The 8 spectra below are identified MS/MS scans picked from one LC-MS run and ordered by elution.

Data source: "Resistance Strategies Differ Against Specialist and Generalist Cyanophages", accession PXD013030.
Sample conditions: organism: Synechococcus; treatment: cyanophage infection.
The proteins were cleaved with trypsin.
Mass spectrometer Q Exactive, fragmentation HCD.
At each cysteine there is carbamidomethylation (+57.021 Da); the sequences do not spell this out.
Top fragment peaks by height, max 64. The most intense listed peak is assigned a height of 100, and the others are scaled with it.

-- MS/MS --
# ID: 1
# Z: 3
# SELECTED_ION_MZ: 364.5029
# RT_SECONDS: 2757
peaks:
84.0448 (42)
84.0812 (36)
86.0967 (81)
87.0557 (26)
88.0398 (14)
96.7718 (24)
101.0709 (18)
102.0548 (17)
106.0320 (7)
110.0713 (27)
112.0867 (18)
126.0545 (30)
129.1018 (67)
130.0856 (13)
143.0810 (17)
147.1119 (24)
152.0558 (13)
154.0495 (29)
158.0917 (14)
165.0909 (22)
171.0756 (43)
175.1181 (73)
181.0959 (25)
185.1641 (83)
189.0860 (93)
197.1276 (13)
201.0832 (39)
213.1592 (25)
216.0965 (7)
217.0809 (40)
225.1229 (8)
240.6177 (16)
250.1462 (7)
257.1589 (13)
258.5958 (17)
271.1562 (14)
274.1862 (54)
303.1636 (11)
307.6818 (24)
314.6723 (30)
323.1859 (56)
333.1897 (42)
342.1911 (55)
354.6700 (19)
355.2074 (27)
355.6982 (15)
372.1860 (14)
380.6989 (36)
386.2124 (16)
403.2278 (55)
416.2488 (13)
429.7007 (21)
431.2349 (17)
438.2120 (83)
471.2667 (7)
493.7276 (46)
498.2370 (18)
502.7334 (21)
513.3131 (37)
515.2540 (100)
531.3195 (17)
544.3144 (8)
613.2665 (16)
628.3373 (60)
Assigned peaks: y1 +R at 175.12 | y2 +V at 274.19 | y3 +E at 403.23 | y4 +K at 531.32 | y5(2+) +N at 323.19 | y6(2+) +D at 380.70 | y7(2+) +D at 438.21 | y8(2+) +E at 502.73 | b2 +SE at 217.08 | y1-NH3 at 158.09 | y2-NH3 at 257.16 | y4-H2O at 513.31 | y5-NH3 at 628.34 | y5-NH3(2+) at 314.67 | y6-NH3(2+) at 372.19 | y7-NH3(2+) at 429.70 | y8-H2O(2+) at 493.73 | a2 at 189.09 | immonium E-H2O at 84.04 | immonium K-NH3 at 84.08 | immonium N at 87.06 | immonium D at 88.04 | immonium E at 102.05 | immonium R-NH3 at 112.09
First choice: SEDDNKEVR (confidence 99%)

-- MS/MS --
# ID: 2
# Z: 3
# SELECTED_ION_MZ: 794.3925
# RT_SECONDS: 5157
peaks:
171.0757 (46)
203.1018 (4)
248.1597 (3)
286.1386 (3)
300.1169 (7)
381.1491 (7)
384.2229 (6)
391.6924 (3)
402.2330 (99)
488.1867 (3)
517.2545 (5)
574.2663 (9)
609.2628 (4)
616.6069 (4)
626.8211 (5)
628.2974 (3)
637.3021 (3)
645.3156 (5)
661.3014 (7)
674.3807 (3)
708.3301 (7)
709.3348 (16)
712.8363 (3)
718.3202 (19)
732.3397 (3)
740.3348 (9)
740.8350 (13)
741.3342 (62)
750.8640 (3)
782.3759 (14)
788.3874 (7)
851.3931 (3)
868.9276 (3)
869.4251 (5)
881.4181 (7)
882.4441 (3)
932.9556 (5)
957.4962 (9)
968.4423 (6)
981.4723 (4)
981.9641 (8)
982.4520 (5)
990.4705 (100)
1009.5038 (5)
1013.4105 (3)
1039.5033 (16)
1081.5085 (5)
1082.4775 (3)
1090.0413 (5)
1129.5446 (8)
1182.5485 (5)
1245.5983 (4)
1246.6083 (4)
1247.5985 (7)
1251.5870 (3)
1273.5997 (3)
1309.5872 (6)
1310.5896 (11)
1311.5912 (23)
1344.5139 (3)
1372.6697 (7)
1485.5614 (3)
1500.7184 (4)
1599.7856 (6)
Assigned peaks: y2 +TK at 248.16 | y4 +PG at 402.23 | y5 +D at 517.25 | y6 +Q at 645.32 | y7 +H at 782.38 | y7(2+) at 391.69 | y9 +QV at 1009.50 | y12(2+) +GSV at 626.82 | y14(2+) +GD at 712.84 | y20(2+) at 1039.50 | y21(2+) +T at 1090.04 | b2 +TT at 203.10 | b6 at 674.38 | b9 +PAD at 957.50 | b11 +GD at 1129.54 | b13 +GS at 1273.60 | b13(2+) at 637.30 | b14 +V at 1372.67 | b15 +Q at 1500.72 | b15(2+) at 750.86 | b16 +V at 1599.79 | b17(2+) +H at 868.93 | b18(2+) +Q at 932.96 | b19(2+) +D at 990.47 | y4-H2O at 384.22 | y6-NH3 at 628.30 | b3-H2O at 286.14 | b19-H2O(2+) at 981.47 | b19-NH3(2+) at 981.96 | a13 at 1245.60 | parent-H2O(3+) at 788.39 | HQD internal at 381.15 | b17(2+) iso1 at 869.43 | a13 iso1 at 1246.61
First choice: TTTLTRPADGDGSVQVHQDPGTK (confidence 99%)

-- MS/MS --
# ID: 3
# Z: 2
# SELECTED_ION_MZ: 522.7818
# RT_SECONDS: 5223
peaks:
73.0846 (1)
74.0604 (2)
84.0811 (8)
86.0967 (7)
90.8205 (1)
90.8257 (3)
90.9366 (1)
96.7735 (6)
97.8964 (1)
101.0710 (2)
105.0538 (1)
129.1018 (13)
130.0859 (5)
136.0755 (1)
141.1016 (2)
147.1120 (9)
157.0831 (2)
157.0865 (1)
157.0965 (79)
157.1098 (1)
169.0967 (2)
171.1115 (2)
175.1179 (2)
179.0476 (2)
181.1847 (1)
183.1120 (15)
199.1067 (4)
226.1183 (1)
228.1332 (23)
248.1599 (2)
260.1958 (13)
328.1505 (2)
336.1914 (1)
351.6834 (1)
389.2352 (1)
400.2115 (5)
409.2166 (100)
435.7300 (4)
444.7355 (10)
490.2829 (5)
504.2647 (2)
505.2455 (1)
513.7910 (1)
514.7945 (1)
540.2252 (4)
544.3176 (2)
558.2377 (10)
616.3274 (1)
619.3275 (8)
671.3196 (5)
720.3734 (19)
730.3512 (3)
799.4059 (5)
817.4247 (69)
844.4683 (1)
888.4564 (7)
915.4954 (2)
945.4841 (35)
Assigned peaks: y1 +K at 147.11 | y2 +L at 260.20 | y3 +E at 389.24 | y4 +T at 490.28 | y5 +E at 619.33 | y6 +T at 720.37 | y7 +P at 817.42 | y7(2+) at 409.22 | y8 +A at 888.46 | y8(2+) at 444.74 | y9 +G at 945.48 | b2 +VG at 157.10 | b3 +A at 228.13 | y1-NH3 at 130.09 | y6-H2O(2+) at 351.68 | y7-H2O(2+) at 400.21 | y8-H2O(2+) at 435.73 | a2 at 129.10 | AP-CO internal at 141.10 | AP internal at 169.10 | PT-CO internal at 171.11 | PT internal at 199.11 | GAP internal at 226.12 | PTE internal at 328.15 | PTETE internal at 558.24 | PTETEL internal at 671.32 | immonium T at 74.06 | immonium K-NH3 at 84.08 | immonium L/I at 86.10
First choice: VGAPTETELK (confidence 99%)

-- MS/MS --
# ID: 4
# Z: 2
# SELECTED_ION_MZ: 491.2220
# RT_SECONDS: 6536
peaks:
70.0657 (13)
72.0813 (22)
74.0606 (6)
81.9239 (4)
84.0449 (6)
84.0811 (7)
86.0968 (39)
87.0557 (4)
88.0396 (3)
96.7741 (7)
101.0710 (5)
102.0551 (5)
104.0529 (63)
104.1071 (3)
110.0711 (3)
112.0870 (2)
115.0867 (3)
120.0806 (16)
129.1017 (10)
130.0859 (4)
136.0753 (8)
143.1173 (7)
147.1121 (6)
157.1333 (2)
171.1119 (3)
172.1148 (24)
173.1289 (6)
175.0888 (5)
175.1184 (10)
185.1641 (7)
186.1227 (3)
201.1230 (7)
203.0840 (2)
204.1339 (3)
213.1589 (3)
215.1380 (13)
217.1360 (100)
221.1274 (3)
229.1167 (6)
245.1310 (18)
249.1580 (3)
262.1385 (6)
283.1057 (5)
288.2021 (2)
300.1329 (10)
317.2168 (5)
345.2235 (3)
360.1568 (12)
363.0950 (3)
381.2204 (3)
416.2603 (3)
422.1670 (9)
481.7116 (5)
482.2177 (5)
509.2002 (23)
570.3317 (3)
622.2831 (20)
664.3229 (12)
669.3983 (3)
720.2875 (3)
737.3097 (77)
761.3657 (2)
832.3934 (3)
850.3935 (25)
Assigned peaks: y1 +K at 147.11 | y2 +D at 262.14 | y3 +C at 422.17 | y4 +S at 509.20 | y5 +L at 622.28 | y6 +D at 737.31 | y7 +L at 850.39 | b2 +ML at 245.13 | b3 +D at 360.16 | y1-H2O at 129.10 | y1-NH3 at 130.09 | y6-NH3 at 720.29 | a2 at 217.14 | parent-H2O(2+) at 482.22 | LS-CO internal at 173.13 | LS internal at 201.12 | LD internal at 229.12 | SCD internal at 363.10 | immonium K-NH3 at 84.08 | immonium L/I at 86.10 | immonium D at 88.04 | immonium M at 104.05
First choice: MLDLSCDK (confidence 99%)

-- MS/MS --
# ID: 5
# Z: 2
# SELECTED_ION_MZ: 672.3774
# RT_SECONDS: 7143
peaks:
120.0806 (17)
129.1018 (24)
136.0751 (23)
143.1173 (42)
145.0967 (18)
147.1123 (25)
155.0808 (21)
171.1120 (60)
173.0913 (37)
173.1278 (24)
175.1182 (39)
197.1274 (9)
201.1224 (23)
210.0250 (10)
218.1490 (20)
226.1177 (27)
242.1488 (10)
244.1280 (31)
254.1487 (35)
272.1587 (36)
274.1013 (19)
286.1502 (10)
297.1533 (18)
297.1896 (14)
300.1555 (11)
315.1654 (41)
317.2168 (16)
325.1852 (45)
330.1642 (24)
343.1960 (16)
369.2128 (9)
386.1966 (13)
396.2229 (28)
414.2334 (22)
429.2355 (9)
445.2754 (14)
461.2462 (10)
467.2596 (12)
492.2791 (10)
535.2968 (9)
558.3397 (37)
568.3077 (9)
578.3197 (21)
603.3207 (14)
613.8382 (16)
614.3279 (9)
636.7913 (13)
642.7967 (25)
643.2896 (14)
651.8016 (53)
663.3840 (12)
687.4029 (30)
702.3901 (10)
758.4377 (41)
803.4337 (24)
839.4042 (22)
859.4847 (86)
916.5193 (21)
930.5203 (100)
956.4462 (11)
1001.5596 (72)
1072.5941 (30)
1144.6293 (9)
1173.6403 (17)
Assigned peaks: y1 +K at 147.11 | y2 +A at 218.15 | y3 +V at 317.22 | y4 +Q at 445.28 | y6 +EL at 687.40 | y7 +A at 758.44 | y8 +T at 859.48 | y9 +A at 930.52 | y10 +A at 1001.56 | y11 +A at 1072.59 | y12 +T at 1173.64 | b2 +VA at 171.11 | b3 +T at 272.16 | b4 +A at 343.20 | b5 +A at 414.23 | y1-H2O at 129.10 | y2-NH3 at 201.12 | y10-H2O(2+) at 492.28 | y12-H2O(2+) at 578.32 | y13-H2O(2+) at 613.84 | y13-NH3(2+) at 614.33 | b3-H2O at 254.15 | b4-H2O at 325.19 | b5-H2O at 396.22 | b6-H2O at 467.26 | b7-H2O at 568.31 | a2 at 143.12 | AT-CO internal at 145.10 | AT-H2O internal at 155.08 | AT internal at 173.09 | ATA-H2O internal at 226.12 | LQ internal at 242.15 | ATA internal at 244.13 | ATAA internal at 315.17
First choice: VATAAATAELQVAK (confidence 99%)

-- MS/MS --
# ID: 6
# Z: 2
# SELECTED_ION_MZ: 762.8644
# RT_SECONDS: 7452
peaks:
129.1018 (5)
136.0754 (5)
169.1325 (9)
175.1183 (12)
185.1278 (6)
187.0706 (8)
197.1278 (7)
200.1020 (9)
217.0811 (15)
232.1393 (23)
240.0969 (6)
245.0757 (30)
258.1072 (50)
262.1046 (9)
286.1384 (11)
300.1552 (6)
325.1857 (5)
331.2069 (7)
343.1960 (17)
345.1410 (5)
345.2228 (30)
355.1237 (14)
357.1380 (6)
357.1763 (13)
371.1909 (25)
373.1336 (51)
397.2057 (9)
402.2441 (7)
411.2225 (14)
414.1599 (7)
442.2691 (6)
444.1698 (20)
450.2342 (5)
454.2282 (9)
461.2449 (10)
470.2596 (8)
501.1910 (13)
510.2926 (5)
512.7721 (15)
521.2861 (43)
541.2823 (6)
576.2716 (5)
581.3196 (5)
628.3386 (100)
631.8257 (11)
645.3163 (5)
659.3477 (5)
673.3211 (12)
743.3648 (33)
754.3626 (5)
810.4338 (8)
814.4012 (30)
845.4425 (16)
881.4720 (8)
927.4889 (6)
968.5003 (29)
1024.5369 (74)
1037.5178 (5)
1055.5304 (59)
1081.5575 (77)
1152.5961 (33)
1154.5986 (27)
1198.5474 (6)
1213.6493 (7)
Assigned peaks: y1 +R at 175.12 | y2 +G at 232.14 | y3 +V at 331.21 | y4 +A at 402.24 | y6 +PE at 628.34 | y7 +D at 743.36 | y8 +A at 814.40 | y9 +L at 927.49 | y10 +P at 1024.54 | y10(2+) at 512.77 | y11 +G at 1081.56 | y11(2+) at 541.28 | y12 +A at 1152.60 | b2 +DE at 245.08 | b3 +Q at 373.13 | b4 +A at 444.17 | b5 +G at 501.19 | y13-H2O(2+) at 631.83 | b3-H2O at 355.12 | a2 at 217.08 | a3 at 345.14 | LA internal at 185.13 | AD internal at 187.07 | QA internal at 200.10 | EQ-H2O internal at 240.10 | EQ internal at 258.11 | LAD internal at 300.16 | EAVG internal at 357.18 | PLAD internal at 397.21 | PEAVG internal at 454.23
First choice: DEQAGPLADPEAVGR (confidence 99%)

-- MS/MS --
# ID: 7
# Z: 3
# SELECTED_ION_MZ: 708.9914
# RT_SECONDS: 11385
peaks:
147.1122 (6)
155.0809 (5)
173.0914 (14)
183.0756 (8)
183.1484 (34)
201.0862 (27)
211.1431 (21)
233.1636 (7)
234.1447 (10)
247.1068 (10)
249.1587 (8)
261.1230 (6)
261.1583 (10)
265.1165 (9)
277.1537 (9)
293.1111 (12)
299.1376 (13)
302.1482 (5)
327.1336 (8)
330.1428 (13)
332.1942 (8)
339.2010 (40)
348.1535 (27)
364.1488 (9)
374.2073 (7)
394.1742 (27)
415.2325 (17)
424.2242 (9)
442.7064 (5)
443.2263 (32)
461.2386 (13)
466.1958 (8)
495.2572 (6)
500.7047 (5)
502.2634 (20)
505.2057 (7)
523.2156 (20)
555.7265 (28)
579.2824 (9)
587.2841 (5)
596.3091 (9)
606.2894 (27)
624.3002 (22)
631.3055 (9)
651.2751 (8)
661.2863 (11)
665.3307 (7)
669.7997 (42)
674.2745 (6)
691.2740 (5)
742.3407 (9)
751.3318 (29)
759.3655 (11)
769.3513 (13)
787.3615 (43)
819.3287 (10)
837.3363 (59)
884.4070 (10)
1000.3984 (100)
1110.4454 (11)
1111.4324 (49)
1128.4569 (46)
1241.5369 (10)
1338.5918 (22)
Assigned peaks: y1 +K at 147.11 | y2 +S at 234.14 | y3 +C at 394.17 | y4 +E at 523.22 | y5 +Q at 651.28 | y7 +EG at 837.34 | y8 +Y at 1000.40 | y8(2+) at 500.70 | y9 +Q at 1128.46 | y10 +I at 1241.54 | y11 +P at 1338.59 | y11(2+) at 669.80 | y12(2+) +Y at 751.33 | b2 +EA at 201.09 | b3 +F at 348.15 | b4 +L at 461.24 | b5 +Y at 624.30 | b6 +Y at 787.36 | b7 +P at 884.41 | y4-H2O at 505.21 | y6-NH3 at 691.27 | y7-H2O at 819.33 | y9-H2O at 1110.45 | y9-NH3 at 1111.43 | y9-H2O(2+) at 555.73 | y11-NH3(2+) at 661.29 | b2-H2O at 183.08 | b3-H2O at 330.14 | b4-H2O at 443.23 | b5-H2O at 606.29 | b6-H2O at 769.35 | a2 at 173.09 | a5 at 596.31 | a6 at 759.37 | PI-CO internal at 183.15 | PI internal at 211.14 | FL-CO internal at 233.16 | LY-CO internal at 249.16 | YP internal at 261.12 | FL internal at 261.16 | YE-CO internal at 265.12 | LY internal at 277.15 | YE internal at 293.11 | YY-CO internal at 299.14 | YY internal at 327.13 | AFL internal at 332.19 | PIQ internal at 339.20 | YPI internal at 374.21 | FLY internal at 424.22 | AFLY internal at 495.26 | YPIQ internal at 502.26 | FLYY internal at 587.28 | PIQYE internal at 631.31
First choice: EAFLYYPIQYEGQECSK (confidence 99%)

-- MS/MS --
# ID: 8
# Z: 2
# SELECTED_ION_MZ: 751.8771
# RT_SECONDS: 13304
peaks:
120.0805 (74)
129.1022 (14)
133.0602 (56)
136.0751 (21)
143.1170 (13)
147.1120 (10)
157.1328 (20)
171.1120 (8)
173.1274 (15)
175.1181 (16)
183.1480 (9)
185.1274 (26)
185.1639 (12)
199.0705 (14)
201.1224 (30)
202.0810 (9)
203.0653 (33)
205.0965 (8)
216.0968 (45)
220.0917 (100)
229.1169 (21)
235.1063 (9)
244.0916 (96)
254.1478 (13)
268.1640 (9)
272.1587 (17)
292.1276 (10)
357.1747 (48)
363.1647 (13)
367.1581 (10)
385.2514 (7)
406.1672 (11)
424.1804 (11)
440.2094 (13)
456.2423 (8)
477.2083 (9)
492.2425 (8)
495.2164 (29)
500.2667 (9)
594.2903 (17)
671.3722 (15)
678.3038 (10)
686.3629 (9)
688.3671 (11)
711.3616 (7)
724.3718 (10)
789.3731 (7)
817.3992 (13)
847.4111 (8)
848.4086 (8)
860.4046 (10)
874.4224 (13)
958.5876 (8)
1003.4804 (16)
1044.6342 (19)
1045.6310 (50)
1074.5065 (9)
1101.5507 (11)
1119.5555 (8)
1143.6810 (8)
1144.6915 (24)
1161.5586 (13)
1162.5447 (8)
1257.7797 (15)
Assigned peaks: y1 +R at 175.12 | y3 +PL at 385.25 | y6 +SSE at 688.37 | y7 +E at 817.40 | y8 +W at 1003.48 | y9 +A at 1074.51 | y10 +S at 1161.56 | b2 +DL at 229.12 | b5 +LSA at 500.27 | b6 +W at 686.36 | a2 at 201.12
First choice: DLLSAWESSEPLR (confidence 90%)